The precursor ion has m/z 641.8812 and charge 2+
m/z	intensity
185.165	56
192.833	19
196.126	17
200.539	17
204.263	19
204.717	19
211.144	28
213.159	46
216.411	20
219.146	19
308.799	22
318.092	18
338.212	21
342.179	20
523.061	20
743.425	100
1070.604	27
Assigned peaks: 743.43 -> y7, 1070.60 -> y10 +VLD, 213.16 -> b2 +VL, 185.17 -> a2
Rank 1: VLVLDPGMLVAR
Match confidence: 0.60
Precursor neutral mass: 1281.748 Da

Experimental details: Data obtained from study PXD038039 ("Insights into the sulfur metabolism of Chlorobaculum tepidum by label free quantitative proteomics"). The sample originates from Chlorobaculum tepidum TLS. Sample conditions: material: extracellular sulfur globules; time: 40 hours post incubation. Protease: trypsin. Fragmented using HCD.